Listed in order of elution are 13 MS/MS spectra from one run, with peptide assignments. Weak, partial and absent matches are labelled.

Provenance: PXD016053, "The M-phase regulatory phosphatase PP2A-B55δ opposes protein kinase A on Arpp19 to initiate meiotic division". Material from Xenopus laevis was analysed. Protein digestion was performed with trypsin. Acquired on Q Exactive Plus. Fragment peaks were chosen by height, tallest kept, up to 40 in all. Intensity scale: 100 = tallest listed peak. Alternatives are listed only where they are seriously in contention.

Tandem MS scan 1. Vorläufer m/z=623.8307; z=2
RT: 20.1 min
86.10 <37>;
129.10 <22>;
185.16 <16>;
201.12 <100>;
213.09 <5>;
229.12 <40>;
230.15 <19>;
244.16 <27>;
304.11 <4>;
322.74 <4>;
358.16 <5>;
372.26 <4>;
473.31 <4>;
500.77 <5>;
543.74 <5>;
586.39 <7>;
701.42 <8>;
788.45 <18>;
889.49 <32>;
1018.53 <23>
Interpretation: DLETSDITKPK
Probability correct: 0.99
Intensity explained: 92%
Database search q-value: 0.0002
Identified fragments: 201.12 [a2], 229.12 [b2], 86.10 [imm L/I], 889.49 [y8], 244.16 [y2], 1018.53 [y9], 129.10 [y1-H2O], 230.15 [internal-TK], 788.45 [y7], 701.42 [y6], 586.39 [y5], 500.77 [y9-H2O++], 358.16 [b3], 304.11 [internal-TSD], 473.31 [y4], 372.26 [y3]

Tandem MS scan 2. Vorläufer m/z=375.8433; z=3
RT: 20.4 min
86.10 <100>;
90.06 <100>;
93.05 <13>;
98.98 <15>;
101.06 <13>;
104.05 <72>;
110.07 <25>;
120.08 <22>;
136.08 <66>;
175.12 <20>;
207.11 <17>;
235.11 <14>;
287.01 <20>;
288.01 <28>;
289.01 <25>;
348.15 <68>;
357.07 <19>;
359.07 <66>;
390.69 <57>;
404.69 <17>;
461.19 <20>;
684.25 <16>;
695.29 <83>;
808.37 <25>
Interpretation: YAAHHDLPMA
Probability correct: 0.90
Intensity explained: 66%
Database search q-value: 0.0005
Identified fragments: 86.10 [imm L/I], 90.06 [y1], 695.29 [b6], 104.05 [imm M], 348.15 [b6++], 136.08 [imm Y], 808.37 [b7], 110.07 [imm H], 461.19 [internal-AHHD], 207.11 [a2], 404.69 [b7++], 235.11 [b2]

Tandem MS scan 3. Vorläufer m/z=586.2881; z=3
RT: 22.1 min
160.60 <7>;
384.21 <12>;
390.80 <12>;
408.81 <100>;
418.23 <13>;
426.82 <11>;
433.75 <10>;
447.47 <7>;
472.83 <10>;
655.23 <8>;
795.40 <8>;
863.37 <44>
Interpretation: RKTDFFVGGESDAAEK
Probability correct: 0.60
Lower-ranked matches: other, probability 0.40
Identified fragments: 863.37 [y9], 418.23 [y4], 795.40 [b6]

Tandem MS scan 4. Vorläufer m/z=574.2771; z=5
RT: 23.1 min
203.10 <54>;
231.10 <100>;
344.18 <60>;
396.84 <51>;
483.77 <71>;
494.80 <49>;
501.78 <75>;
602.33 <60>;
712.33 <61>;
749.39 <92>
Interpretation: TEIPELGGSEADATSQKPSEKPDESHK
Probability correct: 0.60
Lower-ranked matches: other, probability 0.40
Identified fragments: 231.10 [b2], 712.33 [y6], 344.18 [b3], 203.10 [a2]

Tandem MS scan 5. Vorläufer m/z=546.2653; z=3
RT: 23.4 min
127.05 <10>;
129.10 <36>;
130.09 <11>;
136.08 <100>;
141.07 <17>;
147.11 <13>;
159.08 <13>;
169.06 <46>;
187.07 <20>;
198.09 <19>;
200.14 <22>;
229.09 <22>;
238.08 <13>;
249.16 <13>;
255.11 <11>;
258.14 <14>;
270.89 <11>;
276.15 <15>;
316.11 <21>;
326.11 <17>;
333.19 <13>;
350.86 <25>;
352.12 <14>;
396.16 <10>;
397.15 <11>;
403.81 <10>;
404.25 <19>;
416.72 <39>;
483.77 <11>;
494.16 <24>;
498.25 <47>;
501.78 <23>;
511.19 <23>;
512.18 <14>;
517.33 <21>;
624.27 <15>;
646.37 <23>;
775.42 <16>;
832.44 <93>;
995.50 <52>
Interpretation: EGGGNNLYGEELKEK
Probability correct: 0.99
Intensity explained: 71%
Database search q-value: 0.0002
Identified fragments: 136.08 [imm Y], 832.44 [y7], 995.50 [y8], 498.25 [y8++], 169.06 [b2-H2O], 416.72 [y7++], 129.10 [y1-H2O], 511.19 [b6-H2O], 646.37 [y5], 229.09 [internal-NN], 517.33 [y4], 316.11 [internal-GEE], 187.07 [b2], 404.25 [y3], 775.42 [y6], 276.15 [y2], 624.27 [b7-H2O], 258.14 [y2-H2O], 159.08 [a2], 147.11 [y1], 130.09 [y1-NH3], 397.15 [b5-H2O]

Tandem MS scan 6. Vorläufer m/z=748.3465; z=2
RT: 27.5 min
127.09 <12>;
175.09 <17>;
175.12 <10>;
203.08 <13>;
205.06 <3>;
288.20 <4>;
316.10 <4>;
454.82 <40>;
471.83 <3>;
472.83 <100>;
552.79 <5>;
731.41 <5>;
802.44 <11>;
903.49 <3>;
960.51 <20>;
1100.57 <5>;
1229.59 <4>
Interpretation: AMEGM[+15.9949]GTADNTLIR
Probability correct: 0.98
Intensity explained: 34%
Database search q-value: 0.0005
Identified fragments: 960.51 [y9], 175.09 [a2], 203.08 [b2], 802.44 [y7], 175.12 [y1], 1100.57 [y11-CH4SO], 731.41 [y6], 288.20 [y2], 903.49 [y8]

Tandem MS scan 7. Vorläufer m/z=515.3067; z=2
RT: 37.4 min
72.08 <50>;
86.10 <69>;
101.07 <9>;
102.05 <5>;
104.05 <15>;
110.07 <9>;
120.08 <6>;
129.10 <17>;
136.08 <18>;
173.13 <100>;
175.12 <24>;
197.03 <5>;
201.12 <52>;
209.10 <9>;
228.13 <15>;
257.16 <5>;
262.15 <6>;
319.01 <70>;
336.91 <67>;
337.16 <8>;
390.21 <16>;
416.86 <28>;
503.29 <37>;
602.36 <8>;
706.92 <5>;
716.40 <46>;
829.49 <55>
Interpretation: TVLNVLQSR
Probability correct: 0.99
Intensity explained: 65%
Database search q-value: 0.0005
Identified fragments: 173.13 [a2], 86.10 [imm L/I], 829.49 [y7], 201.12 [b2], 72.08 [imm V], 716.40 [y6], 503.29 [y4], 175.12 [y1], 390.21 [y3], 228.13 [internal-LN], 101.07 [imm Q], 602.36 [y5], 262.15 [y2]

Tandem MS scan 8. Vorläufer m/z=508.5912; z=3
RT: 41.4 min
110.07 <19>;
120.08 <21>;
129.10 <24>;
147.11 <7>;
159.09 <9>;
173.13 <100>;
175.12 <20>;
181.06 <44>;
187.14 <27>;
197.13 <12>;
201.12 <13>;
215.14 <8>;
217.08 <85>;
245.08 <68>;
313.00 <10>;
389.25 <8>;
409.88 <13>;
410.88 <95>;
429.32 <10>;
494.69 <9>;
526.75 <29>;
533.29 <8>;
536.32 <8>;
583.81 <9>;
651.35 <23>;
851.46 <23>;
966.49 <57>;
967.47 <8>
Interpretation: DEITVDSLDFNKK
Probability correct: 0.99
Intensity explained: 65%
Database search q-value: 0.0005
Identified fragments: 173.13 [internal-TV-CO], 217.08 [a2], 245.08 [b2], 966.49 [y8], 187.14 [internal-IT-CO], 129.10 [y1-H2O], 651.35 [y5], 851.46 [y7], 120.08 [imm F], 201.12 [internal-TV], 197.13 [internal-IT-H2O], 583.81 [y10++], 215.14 [internal-IT], 533.29 [y9++], 389.25 [y3], 536.32 [y4], 147.11 [y1]

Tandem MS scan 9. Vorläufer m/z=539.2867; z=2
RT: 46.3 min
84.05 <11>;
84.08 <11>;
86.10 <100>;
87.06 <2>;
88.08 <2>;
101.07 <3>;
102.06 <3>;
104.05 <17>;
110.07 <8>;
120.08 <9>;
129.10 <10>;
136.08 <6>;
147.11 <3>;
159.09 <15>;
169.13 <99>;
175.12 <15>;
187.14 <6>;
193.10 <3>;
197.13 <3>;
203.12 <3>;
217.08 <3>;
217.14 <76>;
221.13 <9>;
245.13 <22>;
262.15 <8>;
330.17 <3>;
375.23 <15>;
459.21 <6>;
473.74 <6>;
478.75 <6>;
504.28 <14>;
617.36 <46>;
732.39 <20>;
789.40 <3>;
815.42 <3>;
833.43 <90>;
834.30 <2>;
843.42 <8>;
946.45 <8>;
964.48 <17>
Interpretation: LMTDLEISR
Probability correct: 0.99
Intensity explained: 69%
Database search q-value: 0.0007
Identified fragments: 86.10 [imm L/I], 833.43 [y7], 217.14 [a2], 617.36 [y5], 245.13 [b2], 732.39 [y6], 104.05 [imm M], 964.48 [y8], 175.12 [y1], 375.23 [y3], 504.28 [y4], 84.05 [imm E-H2O], 262.15 [y2], 473.74 [y8-H2O++], 459.21 [internal-TDLE], 217.08 [internal-TD], 102.06 [imm E], 815.42 [y7-H2O], 330.17 [internal-TDL]

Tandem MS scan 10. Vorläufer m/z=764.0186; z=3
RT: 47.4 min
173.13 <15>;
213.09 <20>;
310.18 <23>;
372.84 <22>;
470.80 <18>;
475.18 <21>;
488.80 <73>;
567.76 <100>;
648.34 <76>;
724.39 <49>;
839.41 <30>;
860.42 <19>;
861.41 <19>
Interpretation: GSIKDFPDFDSNQDAETLYK
Probability correct: 0.90
Intensity explained: 49%
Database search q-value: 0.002
Identified fragments: 648.34 [b6], 724.39 [y6], 839.41 [y7], 310.18 [y2], 475.18 [internal-DFPD], 213.09 [internal-PD], 860.42 [b8]

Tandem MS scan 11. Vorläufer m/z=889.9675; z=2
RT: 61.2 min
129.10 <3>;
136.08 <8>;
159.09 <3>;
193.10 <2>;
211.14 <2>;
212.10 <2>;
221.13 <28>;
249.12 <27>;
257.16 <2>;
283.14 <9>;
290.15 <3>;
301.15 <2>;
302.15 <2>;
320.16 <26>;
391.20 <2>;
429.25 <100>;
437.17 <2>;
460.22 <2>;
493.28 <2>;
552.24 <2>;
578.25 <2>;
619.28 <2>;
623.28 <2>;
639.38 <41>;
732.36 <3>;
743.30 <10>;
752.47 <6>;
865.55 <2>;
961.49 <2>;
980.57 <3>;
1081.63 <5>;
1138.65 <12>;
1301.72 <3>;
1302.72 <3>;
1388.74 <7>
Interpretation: TFAASYGTDLLPIPGQK
Probability correct: 0.99
Intensity explained: 91%
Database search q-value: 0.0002
Identified fragments: 429.25 [y4], 639.38 [y6], 221.13 [a2], 249.12 [b2], 320.16 [b3], 1138.65 [y11], 283.14 [internal-PGQ], 136.08 [imm Y], 1388.74 [y13], 752.47 [y7], 1081.63 [y10], 1302.72 [y12 iso1], 980.57 [y9], 290.15 [internal-FAA], 1301.72 [y12], 129.10 [y1-H2O], 302.15 [b3-H2O], 437.17 [internal-YGTD], 623.28 [b6-H2O], 865.55 [y8], 460.22 [b5-H2O], 257.16 [y2-H2O], 391.20 [b4], 211.14 [internal-LP]

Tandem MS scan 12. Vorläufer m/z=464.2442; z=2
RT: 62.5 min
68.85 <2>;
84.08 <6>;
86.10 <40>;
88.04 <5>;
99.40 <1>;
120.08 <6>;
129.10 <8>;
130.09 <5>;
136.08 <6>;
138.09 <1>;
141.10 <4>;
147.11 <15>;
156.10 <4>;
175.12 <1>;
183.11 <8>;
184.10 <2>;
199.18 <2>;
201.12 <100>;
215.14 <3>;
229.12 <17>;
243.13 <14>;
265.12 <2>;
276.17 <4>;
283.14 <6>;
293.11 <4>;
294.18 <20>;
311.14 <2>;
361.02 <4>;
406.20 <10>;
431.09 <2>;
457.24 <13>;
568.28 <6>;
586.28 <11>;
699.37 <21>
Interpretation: DLLEYFK
Probability correct: 0.99
Intensity explained: 91%
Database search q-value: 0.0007
Identified fragments: 201.12 [a2], 86.10 [imm L/I], 699.37 [y5], 294.18 [y2], 229.12 [b2], 147.11 [y1], 243.13 [internal-LE], 457.24 [y3], 586.28 [y4], 406.20 [internal-LEY], 129.10 [y1-H2O], 84.08 [imm K-NH3], 120.08 [imm F], 136.08 [imm Y], 283.14 [internal-YF-CO], 568.28 [y4-H2O], 130.09 [y1-NH3], 88.04 [a1], 293.11 [internal-EY], 276.17 [y2-H2O], 215.14 [internal-LE-CO], 265.12 [internal-EY-CO], 311.14 [internal-YF]

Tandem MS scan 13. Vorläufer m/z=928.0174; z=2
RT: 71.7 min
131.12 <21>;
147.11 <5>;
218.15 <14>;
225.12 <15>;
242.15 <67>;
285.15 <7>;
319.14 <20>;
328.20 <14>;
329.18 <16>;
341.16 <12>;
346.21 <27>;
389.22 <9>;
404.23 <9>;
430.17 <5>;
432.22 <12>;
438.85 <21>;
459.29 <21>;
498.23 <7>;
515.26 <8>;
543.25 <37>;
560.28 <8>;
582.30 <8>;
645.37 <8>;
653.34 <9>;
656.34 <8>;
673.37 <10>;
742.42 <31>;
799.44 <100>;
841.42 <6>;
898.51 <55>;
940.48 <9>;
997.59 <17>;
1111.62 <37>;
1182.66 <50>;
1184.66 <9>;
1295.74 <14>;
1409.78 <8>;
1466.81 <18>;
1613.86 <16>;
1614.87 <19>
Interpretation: LQFGNLANVVGPWIQAK
Probability correct: 0.99
Intensity explained: 88%
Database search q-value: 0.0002
Identified fragments: 799.44 [y7], 242.15 [b2], 898.51 [y8], 1182.66 [y11], 1111.62 [y10], 543.25 [b5-NH3], 742.42 [y6], 346.21 [y3], 459.29 [y4], 319.14 [internal-FGN], 1614.87 [y15 iso1], 1466.81 [y14], 997.59 [y9], 329.18 [y3-NH3], 1613.86 [y15], 225.12 [b2-NH3], 218.15 [y2], 328.20 [y3-H2O], 1295.74 [y12], 432.22 [internal-FGNL], 341.16 [internal-GPW], 673.37 [b6], 940.48 [b9-NH3], 389.22 [b3], 645.37 [y5], 1409.78 [y13], 560.28 [b5], 656.34 [b6-NH3], 285.15 [internal-GNL], 841.42 [b8-NH3], 147.11 [y1]